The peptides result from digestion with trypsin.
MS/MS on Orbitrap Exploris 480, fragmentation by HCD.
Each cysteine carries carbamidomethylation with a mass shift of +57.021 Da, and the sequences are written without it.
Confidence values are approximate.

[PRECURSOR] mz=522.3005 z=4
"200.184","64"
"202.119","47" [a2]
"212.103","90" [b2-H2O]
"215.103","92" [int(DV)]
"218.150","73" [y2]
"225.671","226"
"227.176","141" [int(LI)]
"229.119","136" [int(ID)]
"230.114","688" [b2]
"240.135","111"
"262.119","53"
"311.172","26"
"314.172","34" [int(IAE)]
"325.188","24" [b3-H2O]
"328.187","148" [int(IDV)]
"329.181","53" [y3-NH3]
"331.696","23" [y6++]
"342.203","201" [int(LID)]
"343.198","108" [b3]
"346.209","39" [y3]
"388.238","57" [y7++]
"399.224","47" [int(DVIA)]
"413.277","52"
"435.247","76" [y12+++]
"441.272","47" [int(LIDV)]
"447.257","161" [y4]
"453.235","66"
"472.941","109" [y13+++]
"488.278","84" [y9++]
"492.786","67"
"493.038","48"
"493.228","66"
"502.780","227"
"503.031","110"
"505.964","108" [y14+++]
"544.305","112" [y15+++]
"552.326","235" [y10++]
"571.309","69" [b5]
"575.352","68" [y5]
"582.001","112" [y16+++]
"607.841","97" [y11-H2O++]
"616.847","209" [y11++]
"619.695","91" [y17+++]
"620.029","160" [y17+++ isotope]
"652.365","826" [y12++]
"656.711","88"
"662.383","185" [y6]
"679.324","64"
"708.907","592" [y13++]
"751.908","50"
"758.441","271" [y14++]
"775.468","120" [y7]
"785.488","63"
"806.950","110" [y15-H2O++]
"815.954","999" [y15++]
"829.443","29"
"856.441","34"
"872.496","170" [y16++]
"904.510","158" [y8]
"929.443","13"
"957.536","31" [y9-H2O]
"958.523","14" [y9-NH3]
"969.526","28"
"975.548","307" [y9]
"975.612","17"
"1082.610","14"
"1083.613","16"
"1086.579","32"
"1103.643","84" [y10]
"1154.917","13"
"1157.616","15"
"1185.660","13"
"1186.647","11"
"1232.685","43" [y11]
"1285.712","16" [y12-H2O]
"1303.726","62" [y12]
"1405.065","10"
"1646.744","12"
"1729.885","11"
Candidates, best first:
1. TQLIDVIAEKAELSKTQAK (confidence 0.99)
Modifications: none; Mass error: +2.3 ppm; Intensity explained: 82%; Bonds covered: 16 of 18; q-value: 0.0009; Observed mass: 2085.173 Da